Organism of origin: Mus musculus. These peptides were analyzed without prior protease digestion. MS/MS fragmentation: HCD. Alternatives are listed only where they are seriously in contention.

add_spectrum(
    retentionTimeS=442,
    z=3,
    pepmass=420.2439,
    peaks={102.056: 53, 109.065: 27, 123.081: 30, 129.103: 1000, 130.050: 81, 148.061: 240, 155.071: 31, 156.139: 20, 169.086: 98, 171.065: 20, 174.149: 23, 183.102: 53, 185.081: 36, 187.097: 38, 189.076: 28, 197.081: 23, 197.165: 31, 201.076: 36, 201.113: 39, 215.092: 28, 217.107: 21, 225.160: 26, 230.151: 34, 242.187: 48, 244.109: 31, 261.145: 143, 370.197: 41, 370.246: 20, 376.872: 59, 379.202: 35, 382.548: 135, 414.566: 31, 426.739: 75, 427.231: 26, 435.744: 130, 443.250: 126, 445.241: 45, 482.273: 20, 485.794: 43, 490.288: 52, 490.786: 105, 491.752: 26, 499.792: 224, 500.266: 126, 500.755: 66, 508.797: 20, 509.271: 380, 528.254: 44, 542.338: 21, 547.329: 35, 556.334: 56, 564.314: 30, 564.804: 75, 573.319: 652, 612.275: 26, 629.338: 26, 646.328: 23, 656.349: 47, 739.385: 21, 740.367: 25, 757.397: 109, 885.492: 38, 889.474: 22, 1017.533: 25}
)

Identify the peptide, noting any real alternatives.
IKQQRDTKLE 0.99

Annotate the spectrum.
y1 (148.061) | y2 (261.145) | y4 (490.288) | y7 (889.474) | y7 2+ (445.241) | y8 (1017.533) | y8 2+ (509.271) | y9 2+ (573.319) | y9 3+ (382.548) | b2 (242.187) | b3 (370.246) | b7 2+ (435.744) | b8 2+ (499.792) | b9 2+ (556.334) | y1-H2O (130.050) | y8-H2O 2+ (500.266) | y8-NH3 2+ (500.755) | y9-H2O 2+ (564.314) | y9-NH3 2+ (564.804) | b2-NH3 (225.160) | b7-H2O 2+ (426.739) | b7-NH3 2+ (427.231) | b8-H2O 2+ (490.786) | b9-H2O 2+ (547.329) | p-NH3 3+ (414.566) | int(TK) (230.151) | int(QQRD) (528.254) | imm. E (102.056)